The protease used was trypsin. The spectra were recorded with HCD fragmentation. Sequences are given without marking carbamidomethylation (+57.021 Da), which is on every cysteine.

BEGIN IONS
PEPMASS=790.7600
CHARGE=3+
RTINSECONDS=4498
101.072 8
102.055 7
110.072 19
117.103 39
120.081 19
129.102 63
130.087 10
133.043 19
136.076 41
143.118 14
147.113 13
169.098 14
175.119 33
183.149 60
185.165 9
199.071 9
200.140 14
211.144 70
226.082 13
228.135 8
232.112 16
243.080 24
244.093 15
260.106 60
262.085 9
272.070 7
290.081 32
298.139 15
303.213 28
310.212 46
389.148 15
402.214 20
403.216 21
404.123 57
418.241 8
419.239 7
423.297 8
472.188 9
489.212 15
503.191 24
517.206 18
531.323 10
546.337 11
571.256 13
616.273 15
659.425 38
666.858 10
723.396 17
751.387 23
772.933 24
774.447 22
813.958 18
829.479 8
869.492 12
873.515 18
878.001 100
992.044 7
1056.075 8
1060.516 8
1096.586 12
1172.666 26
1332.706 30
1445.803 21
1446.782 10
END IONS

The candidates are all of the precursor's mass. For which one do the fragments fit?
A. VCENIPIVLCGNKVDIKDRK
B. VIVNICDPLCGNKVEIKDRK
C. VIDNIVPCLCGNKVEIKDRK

Choice A, VCENIPIVLCGNKVDIKDRK. The counts of b and y ions that match are 20 for A, 5 for B and 5 for C.

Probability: 99%
Fragment assignments:
  147.113 y1 +K
  303.213 y2 +R
  418.241 y3 +D
  546.337 y4 +K
  659.425 y5 +I
  774.447 y6 +D
  873.515 y7 +V
  1172.666 y10 +GNK
  1332.706 y11 +C
  666.858 y11(2+)
  1445.803 y12 +L
  723.396 y12(2+)
  772.933 y13(2+) +V
  829.479 y14(2+) +I
  878.001 y15(2+) +P
  1056.075 y18(2+) +ENI
  260.106 b2 +VC
  389.148 b3 +E
  503.191 b4 +N
  616.273 b5 +I
  129.102 y1-H2O
  130.087 y1-NH3
  869.492 y15-NH3(2+)
  232.112 a2
  310.212 int PIV
  404.123 int CEN
  423.297 int IPIV
  517.206 int CENI
  102.055 imm. E
  133.043 imm. C(cam)